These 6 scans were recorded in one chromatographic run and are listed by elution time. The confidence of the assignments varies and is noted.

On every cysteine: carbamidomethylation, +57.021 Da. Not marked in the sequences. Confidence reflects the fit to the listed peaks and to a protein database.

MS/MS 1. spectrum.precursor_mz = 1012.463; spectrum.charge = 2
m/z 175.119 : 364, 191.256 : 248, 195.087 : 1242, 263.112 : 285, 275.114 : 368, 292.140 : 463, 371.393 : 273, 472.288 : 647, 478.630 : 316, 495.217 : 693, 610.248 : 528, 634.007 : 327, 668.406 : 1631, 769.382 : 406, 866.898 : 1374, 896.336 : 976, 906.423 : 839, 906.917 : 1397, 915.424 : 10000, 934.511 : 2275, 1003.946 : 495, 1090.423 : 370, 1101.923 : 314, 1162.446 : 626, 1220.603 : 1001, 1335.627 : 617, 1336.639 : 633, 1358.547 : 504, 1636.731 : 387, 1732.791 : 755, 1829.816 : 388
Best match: GHPPGQDDGGGDHEPVPSLR
ID confidence: fairly confident
Elemental formula: C84H126N28O31; Intensity explained: 82%; Species: Homo sapiens; Neutral mass: 2022.911 Da; Residues the ladder does not order: G1-H2, P4-D7, G9-D12, H13-E14, P15-V16, P17-L19
Marked peaks:
m/z 175.119 : 364 [y1], 191.256 : 248 [none], 195.087 : 1242 [b2], 263.112 : 285 [none], 275.114 : 368 [none], 292.140 : 463 [b3], 371.393 : 273 [none], 472.288 : 647 [y4], 478.630 : 316 [none], 495.217 : 693 [internal PPGQD], 610.248 : 528 [internal PPGQDD], 634.007 : 327 [none], 668.406 : 1631 [y6], 769.382 : 406 [none], 866.898 : 1374 [y17²⁺], 896.336 : 976 [none], 906.423 : 839 [y18-H2O²⁺], 906.917 : 1397 [y18-NH3²⁺], 915.424 : 10000 [y18²⁺], 934.511 : 2275 [y8], 1003.946 : 495 [precursor-NH3²⁺], 1090.423 : 370 [b12], 1101.923 : 314 [none], 1162.446 : 626 [none], 1220.603 : 1001 [y12], 1335.627 : 617 [y13], 1336.639 : 633 [y13 M+1], 1358.547 : 504 [none], 1636.731 : 387 [none], 1732.791 : 755 [y17], 1829.816 : 388 [none]

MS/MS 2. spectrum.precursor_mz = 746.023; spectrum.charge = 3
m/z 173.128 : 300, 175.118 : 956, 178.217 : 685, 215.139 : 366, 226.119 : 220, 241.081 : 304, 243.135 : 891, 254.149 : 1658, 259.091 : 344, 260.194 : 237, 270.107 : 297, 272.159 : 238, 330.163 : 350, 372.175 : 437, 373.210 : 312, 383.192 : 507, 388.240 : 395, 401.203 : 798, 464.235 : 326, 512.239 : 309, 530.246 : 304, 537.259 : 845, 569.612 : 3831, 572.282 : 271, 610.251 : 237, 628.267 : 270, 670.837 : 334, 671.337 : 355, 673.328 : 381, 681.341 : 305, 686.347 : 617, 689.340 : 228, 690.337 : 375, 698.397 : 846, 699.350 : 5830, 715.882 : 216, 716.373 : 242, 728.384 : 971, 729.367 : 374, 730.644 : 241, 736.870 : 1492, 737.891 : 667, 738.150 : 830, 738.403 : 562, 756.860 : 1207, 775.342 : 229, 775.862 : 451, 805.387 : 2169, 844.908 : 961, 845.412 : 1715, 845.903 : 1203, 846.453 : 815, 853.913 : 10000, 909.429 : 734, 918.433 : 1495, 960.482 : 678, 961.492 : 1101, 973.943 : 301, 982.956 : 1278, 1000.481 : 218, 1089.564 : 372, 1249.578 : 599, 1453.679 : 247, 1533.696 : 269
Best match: ASLEEPPDGPSAGQATGPGEGRR
ID confidence: fairly confident
Elemental formula: C91H146N30O36; Intensity explained: 64%; Species: Homo sapiens; Neutral mass: 2235.047 Da; Residues the ladder does not order: A1-L3, P10-T16, G17-E20, G21-R22
Marked peaks:
m/z 173.128 : 300 [none], 175.118 : 956 [y1], 178.217 : 685 [none], 215.139 : 366 [internal LE-CO], 226.119 : 220 [none], 241.081 : 304 [internal EE-H2O], 243.135 : 891 [internal LE], 254.149 : 1658 [b3-H2O], 259.091 : 344 [internal EE], 260.194 : 237 [none], 270.107 : 297 [internal PDG], 272.159 : 238 [b3], 330.163 : 350 [internal SLE], 372.175 : 437 [internal LEE], 373.210 : 312 [a4], 383.192 : 507 [b4-H2O], 388.240 : 395 [y3], 401.203 : 798 [b4], 464.235 : 326 [none], 512.239 : 309 [b5-H2O], 530.246 : 304 [b5], 537.259 : 845 [none], 569.612 : 3831 [none], 572.282 : 271 [none], 610.251 : 237 [none], 628.267 : 270 [none], 670.837 : 334 [y14²⁺], 671.337 : 355 [y14²⁺ M+1], 673.328 : 381 [none], 681.341 : 305 [none], 686.347 : 617 [none], 689.340 : 228 [none], 690.337 : 375 [y15-H2O²⁺], 698.397 : 846 [none], 699.350 : 5830 [y15²⁺], 715.882 : 216 [none], 716.373 : 242 [none], 728.384 : 971 [y7], 729.367 : 374 [none], 730.644 : 241 [none], 736.870 : 1492 [none], 737.891 : 667 [none], 738.150 : 830 [none], 738.403 : 562 [none], 756.860 : 1207 [y16²⁺], 775.342 : 229 [none], 775.862 : 451 [none], 805.387 : 2169 [y17²⁺], 844.908 : 961 [y18-H2O²⁺], 845.412 : 1715 [y18-H2O²⁺ M+1], 845.903 : 1203 [none], 846.453 : 815 [none], 853.913 : 10000 [y18²⁺], 909.429 : 734 [y19-H2O²⁺], 918.433 : 1495 [y19²⁺], 960.482 : 678 [none], 961.492 : 1101 [none], 973.943 : 301 [y20-H2O²⁺], 982.956 : 1278 [y20²⁺], 1000.481 : 218 [none], 1089.564 : 372 [none], 1249.578 : 599 [none], 1453.679 : 247 [none], 1533.696 : 269 [none]

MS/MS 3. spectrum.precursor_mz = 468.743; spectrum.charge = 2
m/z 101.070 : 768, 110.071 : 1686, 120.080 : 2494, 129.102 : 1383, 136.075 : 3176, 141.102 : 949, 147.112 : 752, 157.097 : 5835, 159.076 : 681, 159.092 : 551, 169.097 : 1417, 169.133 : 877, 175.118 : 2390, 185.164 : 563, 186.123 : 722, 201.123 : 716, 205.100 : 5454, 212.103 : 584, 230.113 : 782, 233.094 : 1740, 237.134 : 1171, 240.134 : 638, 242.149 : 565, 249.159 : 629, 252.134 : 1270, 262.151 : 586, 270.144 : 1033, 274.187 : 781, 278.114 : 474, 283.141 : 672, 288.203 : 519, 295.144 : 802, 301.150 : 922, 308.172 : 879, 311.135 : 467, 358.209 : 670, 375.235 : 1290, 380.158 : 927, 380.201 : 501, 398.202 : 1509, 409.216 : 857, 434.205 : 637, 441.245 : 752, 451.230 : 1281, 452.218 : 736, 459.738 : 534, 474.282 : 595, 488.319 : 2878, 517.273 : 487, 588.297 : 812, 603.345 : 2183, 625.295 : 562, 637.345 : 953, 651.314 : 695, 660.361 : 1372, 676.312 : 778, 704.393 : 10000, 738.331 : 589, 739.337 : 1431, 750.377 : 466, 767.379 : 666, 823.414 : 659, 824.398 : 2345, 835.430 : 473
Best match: TMTDILSR
ID confidence: confident
Elemental formula: C38H69N11O14S; Intensity explained: 35%; Species: Homo sapiens; Neutral mass: 935.471 Da; Residues the ladder does not order: none
Marked peaks:
m/z 101.070 : 768 [none], 110.071 : 1686 [none], 120.080 : 2494 [none], 129.102 : 1383 [none], 136.075 : 3176 [none], 141.102 : 949 [none], 147.112 : 752 [none], 157.097 : 5835 [none], 159.076 : 681 [none], 159.092 : 551 [none], 169.097 : 1417 [none], 169.133 : 877 [none], 175.118 : 2390 [y1], 185.164 : 563 [none], 186.123 : 722 [none], 201.123 : 716 [none], 205.100 : 5454 [a2], 212.103 : 584 [none], 230.113 : 782 [none], 233.094 : 1740 [b2], 237.134 : 1171 [none], 240.134 : 638 [none], 242.149 : 565 [none], 249.159 : 629 [none], 252.134 : 1270 [none], 262.151 : 586 [y2], 270.144 : 1033 [none], 274.187 : 781 [none], 278.114 : 474 [none], 283.141 : 672 [none], 288.203 : 519 [none], 295.144 : 802 [none], 301.150 : 922 [none], 308.172 : 879 [none], 311.135 : 467 [none], 358.209 : 670 [y3-NH3], 375.235 : 1290 [y3], 380.158 : 927 [none], 380.201 : 501 [none], 398.202 : 1509 [none], 409.216 : 857 [y7-H2O²⁺], 434.205 : 637 [none], 441.245 : 752 [none], 451.230 : 1281 [none], 452.218 : 736 [none], 459.738 : 534 [precursor-H2O²⁺], 474.282 : 595 [none], 488.319 : 2878 [y4], 517.273 : 487 [none], 588.297 : 812 [none], 603.345 : 2183 [y5], 625.295 : 562 [none], 637.345 : 953 [none], 651.314 : 695 [none], 660.361 : 1372 [none], 676.312 : 778 [none], 704.393 : 10000 [y6], 738.331 : 589 [none], 739.337 : 1431 [none], 750.377 : 466 [none], 767.379 : 666 [none], 823.414 : 659 [none], 824.398 : 2345 [none], 835.430 : 473 [y7]

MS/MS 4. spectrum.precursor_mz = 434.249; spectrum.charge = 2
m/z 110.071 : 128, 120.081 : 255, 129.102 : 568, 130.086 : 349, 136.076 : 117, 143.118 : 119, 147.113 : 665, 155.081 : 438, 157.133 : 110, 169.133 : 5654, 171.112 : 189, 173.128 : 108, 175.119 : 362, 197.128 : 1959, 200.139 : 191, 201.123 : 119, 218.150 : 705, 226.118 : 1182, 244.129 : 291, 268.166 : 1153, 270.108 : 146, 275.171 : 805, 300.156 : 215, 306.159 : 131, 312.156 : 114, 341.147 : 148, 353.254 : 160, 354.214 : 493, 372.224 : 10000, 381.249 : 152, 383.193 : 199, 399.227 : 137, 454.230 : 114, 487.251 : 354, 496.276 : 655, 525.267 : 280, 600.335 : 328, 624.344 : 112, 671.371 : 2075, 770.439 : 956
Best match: VPLQEGPK
ID confidence: tentative
Also possible: PVPVGDGVK - doubtful
More than one sequence is compatible with the scan.
Neutral mass: 866.483 Da
Marked peaks for the first candidate:
m/z 110.071 : 128 [none], 120.081 : 255 [none], 129.102 : 568 [y1-H2O], 130.086 : 349 [y1-NH3], 136.076 : 117 [none], 143.118 : 119 [none], 147.113 : 665 [y1], 155.081 : 438 [none], 157.133 : 110 [none], 169.133 : 5654 [a2], 171.112 : 189 [none], 173.128 : 108 [none], 175.119 : 362 [none], 197.128 : 1959 [b2], 200.139 : 191 [none], 201.123 : 119 [none], 218.150 : 705 [none], 226.118 : 1182 [none], 244.129 : 291 [none], 268.166 : 1153 [none], 270.108 : 146 [none], 275.171 : 805 [none], 300.156 : 215 [none], 306.159 : 131 [none], 312.156 : 114 [none], 341.147 : 148 [none], 353.254 : 160 [none], 354.214 : 493 [none], 372.224 : 10000 [none], 381.249 : 152 [none], 383.193 : 199 [none], 399.227 : 137 [none], 454.230 : 114 [none], 487.251 : 354 [none], 496.276 : 655 [none], 525.267 : 280 [internal PLQEG], 600.335 : 328 [none], 624.344 : 112 [b6], 671.371 : 2075 [y6], 770.439 : 956 [none]

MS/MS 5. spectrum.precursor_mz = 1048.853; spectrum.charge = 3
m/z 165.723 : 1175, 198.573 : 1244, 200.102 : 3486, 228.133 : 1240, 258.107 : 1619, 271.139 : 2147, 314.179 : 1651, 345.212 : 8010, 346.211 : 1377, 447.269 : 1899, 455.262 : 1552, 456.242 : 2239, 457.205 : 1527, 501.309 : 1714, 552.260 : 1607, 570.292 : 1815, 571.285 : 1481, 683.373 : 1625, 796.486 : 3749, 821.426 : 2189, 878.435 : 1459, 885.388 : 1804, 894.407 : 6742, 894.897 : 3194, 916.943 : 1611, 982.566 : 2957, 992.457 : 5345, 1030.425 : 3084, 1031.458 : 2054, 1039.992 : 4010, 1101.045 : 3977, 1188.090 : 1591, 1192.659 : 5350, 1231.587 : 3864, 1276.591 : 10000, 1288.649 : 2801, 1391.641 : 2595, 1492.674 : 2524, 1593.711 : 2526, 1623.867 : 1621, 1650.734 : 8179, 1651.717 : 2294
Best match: GAAAADLLSSSPESQHGGTQSPGGGQPLLQPTK
ID confidence: fairly confident
Elemental formula: C132H214N40O49; Intensity explained: 36%; Species: Homo sapiens; Neutral mass: 3143.537 Da; Residues the ladder does not order: G1-A3, A5-D6, P12-S21, P22-Q26, P27-Q30, P31-K33
Marked peaks:
m/z 165.723 : 1175 [none], 198.573 : 1244 [none], 200.102 : 3486 [b3], 228.133 : 1240 [y4-H2O²⁺], 258.107 : 1619 [internal AAD], 271.139 : 2147 [b4], 314.179 : 1651 [none], 345.212 : 8010 [y3], 346.211 : 1377 [none], 447.269 : 1899 [none], 455.262 : 1552 [y4-H2O], 456.242 : 2239 [y4-NH3], 457.205 : 1527 [b6], 501.309 : 1714 [none], 552.260 : 1607 [none], 570.292 : 1815 [b7], 571.285 : 1481 [none], 683.373 : 1625 [b8], 796.486 : 3749 [y7], 821.426 : 2189 [none], 878.435 : 1459 [none], 885.388 : 1804 [none], 894.407 : 6742 [none], 894.897 : 3194 [none], 916.943 : 1611 [none], 982.566 : 2957 [none], 992.457 : 5345 [none], 1030.425 : 3084 [none], 1031.458 : 2054 [none], 1039.992 : 4010 [none], 1101.045 : 3977 [y22²⁺], 1188.090 : 1591 [y24²⁺], 1192.659 : 5350 [y12], 1231.587 : 3864 [y25²⁺], 1276.591 : 10000 [none], 1288.649 : 2801 [none], 1391.641 : 2595 [none], 1492.674 : 2524 [none], 1593.711 : 2526 [none], 1623.867 : 1621 [none], 1650.734 : 8179 [none], 1651.717 : 2294 [none]

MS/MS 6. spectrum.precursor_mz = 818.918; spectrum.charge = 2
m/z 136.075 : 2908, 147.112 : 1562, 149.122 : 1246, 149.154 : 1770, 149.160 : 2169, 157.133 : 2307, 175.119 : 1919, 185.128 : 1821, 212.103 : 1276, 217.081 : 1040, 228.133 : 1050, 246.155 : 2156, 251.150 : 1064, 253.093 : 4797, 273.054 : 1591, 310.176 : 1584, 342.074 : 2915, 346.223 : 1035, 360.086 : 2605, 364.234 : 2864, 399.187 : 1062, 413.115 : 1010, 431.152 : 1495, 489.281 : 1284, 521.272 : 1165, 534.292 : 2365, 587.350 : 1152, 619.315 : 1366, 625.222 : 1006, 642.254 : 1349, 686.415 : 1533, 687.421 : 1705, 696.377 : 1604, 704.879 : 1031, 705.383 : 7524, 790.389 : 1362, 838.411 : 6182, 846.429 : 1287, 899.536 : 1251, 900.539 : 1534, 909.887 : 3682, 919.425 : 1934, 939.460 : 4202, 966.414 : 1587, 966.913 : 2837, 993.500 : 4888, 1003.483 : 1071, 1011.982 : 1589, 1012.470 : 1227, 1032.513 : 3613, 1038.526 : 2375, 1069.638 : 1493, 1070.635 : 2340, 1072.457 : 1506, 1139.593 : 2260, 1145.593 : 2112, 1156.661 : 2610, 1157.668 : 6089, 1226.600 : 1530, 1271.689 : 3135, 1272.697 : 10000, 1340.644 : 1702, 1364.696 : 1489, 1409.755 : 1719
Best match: ITNYLLEWDEGKR
ID confidence: fairly confident
Elemental formula: C74H113N19O23; Intensity explained: 10%; Species: Homo sapiens; Neutral mass: 1635.821 Da; Residues the ladder does not order: I1-Y4, W8-D9, E10-K12
Marked peaks:
m/z 136.075 : 2908 [Y immonium], 147.112 : 1562 [none], 149.122 : 1246 [none], 149.154 : 1770 [none], 149.160 : 2169 [none], 157.133 : 2307 [none], 175.119 : 1919 [y1], 185.128 : 1821 [none], 212.103 : 1276 [none], 217.081 : 1040 [none], 228.133 : 1050 [none], 246.155 : 2156 [none], 251.150 : 1064 [none], 253.093 : 4797 [none], 273.054 : 1591 [none], 310.176 : 1584 [none], 342.074 : 2915 [none], 346.223 : 1035 [none], 360.086 : 2605 [none], 364.234 : 2864 [none], 399.187 : 1062 [none], 413.115 : 1010 [none], 431.152 : 1495 [none], 489.281 : 1284 [y4], 521.272 : 1165 [none], 534.292 : 2365 [none], 587.350 : 1152 [none], 619.315 : 1366 [none], 625.222 : 1006 [none], 642.254 : 1349 [none], 686.415 : 1533 [none], 687.421 : 1705 [none], 696.377 : 1604 [none], 704.879 : 1031 [none], 705.383 : 7524 [none], 790.389 : 1362 [y6], 838.411 : 6182 [none], 846.429 : 1287 [none], 899.536 : 1251 [none], 900.539 : 1534 [none], 909.887 : 3682 [none], 919.425 : 1934 [y7], 939.460 : 4202 [none], 966.414 : 1587 [none], 966.913 : 2837 [none], 993.500 : 4888 [none], 1003.483 : 1071 [none], 1011.982 : 1589 [none], 1012.470 : 1227 [none], 1032.513 : 3613 [y8], 1038.526 : 2375 [none], 1069.638 : 1493 [none], 1070.635 : 2340 [none], 1072.457 : 1506 [none], 1139.593 : 2260 [none], 1145.593 : 2112 [y9], 1156.661 : 2610 [none], 1157.668 : 6089 [none], 1226.600 : 1530 [none], 1271.689 : 3135 [none], 1272.697 : 10000 [none], 1340.644 : 1702 [none], 1364.696 : 1489 [none], 1409.755 : 1719 [none]
Probably mixed in: LLHDSGLNVVVLEAR, charge 2, m/z 817.96; its peaks: 246.155 (y2), 364.234 (b3), 587.350 (y5), 686.415 (y6), 899.536 (y8), 1069.638 (y10), 1156.661 (y11), 1271.689 (y12)

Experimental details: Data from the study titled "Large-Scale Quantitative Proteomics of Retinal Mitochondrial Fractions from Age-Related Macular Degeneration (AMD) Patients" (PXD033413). Taxonomy: Homo sapiens. Recorded for this sample: material: retinal pigment epithelium, organelle-enriched fraction; clinical group: no AMD (Minnesota Grading System stage 1). The digestion used trypsin. Measurements were performed with Orbitrap Fusion Lumos as the instrument.